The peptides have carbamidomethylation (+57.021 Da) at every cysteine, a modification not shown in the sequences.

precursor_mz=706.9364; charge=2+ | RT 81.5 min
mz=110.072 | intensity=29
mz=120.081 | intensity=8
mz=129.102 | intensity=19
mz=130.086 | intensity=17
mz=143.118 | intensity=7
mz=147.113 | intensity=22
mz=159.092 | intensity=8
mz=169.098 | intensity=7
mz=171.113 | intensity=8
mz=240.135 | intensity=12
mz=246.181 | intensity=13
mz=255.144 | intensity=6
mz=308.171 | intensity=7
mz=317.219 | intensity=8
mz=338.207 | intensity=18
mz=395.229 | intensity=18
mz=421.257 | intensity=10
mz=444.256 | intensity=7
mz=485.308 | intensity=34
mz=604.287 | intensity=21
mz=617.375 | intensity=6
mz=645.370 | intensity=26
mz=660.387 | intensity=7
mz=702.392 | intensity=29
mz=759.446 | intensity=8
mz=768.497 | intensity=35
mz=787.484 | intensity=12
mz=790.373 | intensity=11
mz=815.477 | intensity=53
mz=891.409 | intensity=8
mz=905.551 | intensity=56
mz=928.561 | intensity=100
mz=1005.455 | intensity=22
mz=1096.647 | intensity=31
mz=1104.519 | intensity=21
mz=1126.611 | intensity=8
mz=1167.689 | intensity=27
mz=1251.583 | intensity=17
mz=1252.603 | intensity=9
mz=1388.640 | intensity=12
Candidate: (-17.03)-QILGIHGLLPAAVK, probability 99%
PTMs: cyclisation to pyroglutamate on the N-terminus
Monoisotopic mass: 1411.8551 Da
Precursor error: +2.2 ppm
Protein: Malic enzyme (LOC411813, A0A7M7R5R9)
Protein positions: 110-123
Neutral mass: 1411.858 Da
Order taken from the database: Q1-L3, P10-A11
Peak assignments:
- b9, 928.561
- y9, 905.551
- b8, 815.477
- y8, 768.497
- y5, 485.308
- b11, 1096.647
- H immonium, 110.072
- b7, 702.392
- b12, 1167.689
- b6, 645.370
- y1, 147.113
- y1-H2O, 129.102
- b4, 395.229
- b3, 338.207
- y1-NH3, 130.086
- y2, 246.181
- int PAA, 240.135
- a8, 787.484
- int LGIH, 421.257
- y3, 317.219
- int PA, 169.098
- int GIH, 308.171
- a6, 617.375
Further peaks fit a co-eluting peptide: IGTESLQHFVNTWCTAPR, 3+, precursor 706.35. Ions: b2 171.113, y4 444.256, y5 604.287, y7 891.409, y8 1005.455, y9 1104.519

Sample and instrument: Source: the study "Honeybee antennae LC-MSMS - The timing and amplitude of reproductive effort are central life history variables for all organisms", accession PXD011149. Sampled organism(s): Apis mellifera. The proteins had been digested by trypsin. These spectra were measured on Q Exactive.